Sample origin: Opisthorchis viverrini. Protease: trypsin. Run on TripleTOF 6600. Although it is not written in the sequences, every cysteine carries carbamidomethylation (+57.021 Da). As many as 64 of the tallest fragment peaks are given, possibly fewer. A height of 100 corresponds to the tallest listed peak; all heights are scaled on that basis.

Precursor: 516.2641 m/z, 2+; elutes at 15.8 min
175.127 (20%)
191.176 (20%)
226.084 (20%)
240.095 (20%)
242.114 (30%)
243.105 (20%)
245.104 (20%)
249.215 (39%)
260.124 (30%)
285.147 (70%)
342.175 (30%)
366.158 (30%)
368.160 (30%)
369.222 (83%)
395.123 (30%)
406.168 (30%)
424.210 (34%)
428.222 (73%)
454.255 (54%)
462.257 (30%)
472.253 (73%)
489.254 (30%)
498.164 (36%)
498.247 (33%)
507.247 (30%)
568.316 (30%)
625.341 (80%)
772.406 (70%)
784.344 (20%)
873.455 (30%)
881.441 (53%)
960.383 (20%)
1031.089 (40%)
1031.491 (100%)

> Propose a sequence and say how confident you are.
ASTFGAQPPR
Probability correct: 0.99
Next best: none

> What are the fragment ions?
* 369.222 = y3
* 625.341 = y6
* 428.222 = y8-H2O(2+)
* 772.406 = y7
* 242.114 = b3-H2O
* 260.124 = b3
* 568.316 = y5
* 873.455 = y8

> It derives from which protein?
Trematode PH-like domain-containing protein (T265_12952, A0A075A7C0), residues 71 to 80.

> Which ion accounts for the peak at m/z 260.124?
The peak at m/z 260.124 belongs to b3, i.e. the first 3 residues (AST), charge 1+.

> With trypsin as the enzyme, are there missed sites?
Zero missed sites.

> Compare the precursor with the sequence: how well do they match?
The calculated value is m/z 516.2671, and the resulting error is -5.8 ppm.